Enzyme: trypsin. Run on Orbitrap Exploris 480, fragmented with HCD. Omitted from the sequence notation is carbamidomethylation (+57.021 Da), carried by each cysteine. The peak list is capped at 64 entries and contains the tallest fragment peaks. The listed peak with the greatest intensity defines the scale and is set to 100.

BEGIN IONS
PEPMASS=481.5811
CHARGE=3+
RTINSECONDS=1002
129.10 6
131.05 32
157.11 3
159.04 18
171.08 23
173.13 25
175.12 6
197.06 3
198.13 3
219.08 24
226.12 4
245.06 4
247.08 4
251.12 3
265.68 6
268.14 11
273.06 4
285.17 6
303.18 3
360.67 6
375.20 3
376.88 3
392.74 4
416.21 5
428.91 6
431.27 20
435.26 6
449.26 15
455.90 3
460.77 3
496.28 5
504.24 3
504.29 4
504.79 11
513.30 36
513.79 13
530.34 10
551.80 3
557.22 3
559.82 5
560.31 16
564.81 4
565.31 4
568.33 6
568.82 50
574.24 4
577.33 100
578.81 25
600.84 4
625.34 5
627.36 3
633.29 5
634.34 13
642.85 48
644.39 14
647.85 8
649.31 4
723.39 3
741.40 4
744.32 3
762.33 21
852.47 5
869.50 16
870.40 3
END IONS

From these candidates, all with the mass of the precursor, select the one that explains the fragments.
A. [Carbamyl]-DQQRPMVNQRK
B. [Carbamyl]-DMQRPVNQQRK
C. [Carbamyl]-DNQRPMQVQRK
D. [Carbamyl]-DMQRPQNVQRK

[Carbamyl]-DMQRPQNVQRK, candidate D.

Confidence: high, 90%
Explained peaks: 431.27 (y3 +QRK), 530.34 (y4 +V), 265.68 (y4++), 644.39 (y5 +N), 869.50 (y7 +PQ), 435.26 (y7++), 513.30 (y8++ +R), 577.33 (y9++ +Q), 642.85 (y10++ +M), 428.91 (y10+++), 159.04 (b1 +[Carbamyl]-D), 574.24 (b4 +MQR), 129.10 (y1-H2O), 627.36 (y5-NH3), 852.47 (y7-NH3), 504.79 (y8-NH3++), 568.82 (y9-NH3++), 634.34 (y10-NH3++), 557.22 (b4-NH3), 131.05 (a1), 198.13 (internal PQ-CO), 226.12 (internal PQ), 285.17 (internal QR), 416.21 (internal MQR), 723.39 (internal PQNVQR)